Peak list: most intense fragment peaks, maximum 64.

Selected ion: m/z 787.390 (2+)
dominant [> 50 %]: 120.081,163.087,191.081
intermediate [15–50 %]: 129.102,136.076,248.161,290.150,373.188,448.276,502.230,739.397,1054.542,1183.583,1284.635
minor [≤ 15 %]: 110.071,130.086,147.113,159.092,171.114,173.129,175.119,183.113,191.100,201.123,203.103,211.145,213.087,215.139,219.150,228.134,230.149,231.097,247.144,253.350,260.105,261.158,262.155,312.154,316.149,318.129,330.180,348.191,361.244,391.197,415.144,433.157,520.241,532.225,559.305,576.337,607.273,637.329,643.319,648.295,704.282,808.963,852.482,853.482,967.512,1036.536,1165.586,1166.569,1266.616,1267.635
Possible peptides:
1. (carb)-FVTESDLYQSLTK (85%)
Mods: carbamylation on the N-terminus | Calculated monoisotopic mass: 1572.7672 Da | Backbone bonds with an ion: 12 of 12 | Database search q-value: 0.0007 | Protein match: EF-hand domain-containing protein (NEMVEDRAFT_v1g153193, A8DV03) | Protein's organism: Nematostella vectensis | Precursor neutral mass: 1572.765 Da
Peak labels:
  120.081 imm(F)
  129.102 y1-H2O
  130.086 y1-NH3
  136.076 imm(Y)
  147.113 y1
  163.087 a1
  173.129 int. VT-CO
  183.113 int. VT-H2O
  191.081 b1
  201.123 int. VT
  203.103 int. TE-CO
  213.087 int. TE-H2O
  215.139 int. LT
  230.149 y2-H2O
  231.097 int. TE
  248.161 y2
  262.155 a2
  290.150 b2
  316.149 int. SDL
  318.129 int. TES
  361.244 y3
  373.188 b3-H2O
  391.197 b3
  433.157 int. TESD
  448.276 y4
  502.230 b4-H2O
  520.241 b4
  559.305 y5-NH3
  576.337 y5
  607.273 b5
  704.282 b6-H2O
  739.397 y6
  852.482 y7
  853.482 y7 13C
  967.512 y8
  1036.536 y9-H2O
  1054.542 y9
  1183.583 y10
  1266.616 y11-H2O
  1284.635 y11

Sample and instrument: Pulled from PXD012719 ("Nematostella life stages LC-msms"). The material is from Nematostella vectensis. The study compares proteomes, especially toxin abundances, across life stages of the sea anemone Nematostella vectensis. Unfertilized eggs (4 replicates) were re-run separately from other stages to avoid carry-over of abundant adult toxins, and one adult female sample was re-run for comparability with the earlier dataset. The proteins had been digested by trypsin. For these measurements the instrument was Q Exactive and fragmentation was done by HCD.